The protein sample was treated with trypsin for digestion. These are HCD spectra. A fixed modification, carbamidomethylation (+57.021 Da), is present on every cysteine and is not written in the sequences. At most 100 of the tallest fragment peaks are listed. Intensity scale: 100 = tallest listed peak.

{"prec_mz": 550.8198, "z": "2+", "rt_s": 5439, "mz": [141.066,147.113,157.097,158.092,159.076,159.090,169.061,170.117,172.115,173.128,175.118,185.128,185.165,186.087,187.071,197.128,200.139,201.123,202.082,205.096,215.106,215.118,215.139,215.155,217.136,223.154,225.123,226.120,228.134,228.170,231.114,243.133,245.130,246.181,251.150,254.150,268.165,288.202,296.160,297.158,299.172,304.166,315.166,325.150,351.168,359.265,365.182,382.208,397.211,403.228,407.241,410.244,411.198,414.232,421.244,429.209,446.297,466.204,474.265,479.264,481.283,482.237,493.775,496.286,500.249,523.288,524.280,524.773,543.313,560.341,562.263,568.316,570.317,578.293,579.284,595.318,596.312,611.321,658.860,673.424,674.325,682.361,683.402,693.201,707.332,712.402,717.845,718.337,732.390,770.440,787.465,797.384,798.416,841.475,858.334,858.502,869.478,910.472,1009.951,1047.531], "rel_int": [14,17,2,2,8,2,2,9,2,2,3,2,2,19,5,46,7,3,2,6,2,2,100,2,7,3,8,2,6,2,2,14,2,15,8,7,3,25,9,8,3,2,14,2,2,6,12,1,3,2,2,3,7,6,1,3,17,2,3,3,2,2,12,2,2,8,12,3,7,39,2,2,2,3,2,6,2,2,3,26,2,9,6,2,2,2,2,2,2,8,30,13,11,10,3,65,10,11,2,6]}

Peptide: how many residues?
10 residues long.

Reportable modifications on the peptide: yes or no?
No, none to report.

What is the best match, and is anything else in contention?
EIANINSLVK
Probability correct: 0.99

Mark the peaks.
  147.11 y1
  158.09 internal-AN-CO
  173.13 internal-SL-CO
  185.13 internal-IA
  186.09 internal-AN
  200.14 internal-NI-CO
  201.12 internal-SL
  202.08 internal-NS
  215.14 a2
  225.12 b2-H2O
  228.13 internal-NI
  228.17 y2-H2O
  243.13 b2
  246.18 y2
  296.16 b3-H2O
  297.16 internal-INS-H2O
  299.17 internal-IAN
  315.17 internal-INS
  359.27 y3
  414.23 internal-NSLV
  421.24 y8-NH3²⁺
  429.21 internal-NINS
  446.30 y4
  523.29 b5-H2O
  543.31 y5-NH3
  560.34 y5
  673.42 y6
  770.44 y7-NH3
  787.47 y7
  841.48 y8-NH3
  858.50 y8
Likely co-fragmented peptide: GEFGVLHIDAHADLR, charge 3, m/z 550.62; its peaks: y1 175.12, b2 187.07, y2 288.20, y3 403.23, y4 474.27, y5 611.32, y6 682.36, y7 797.38, y8 910.47, y9 1047.53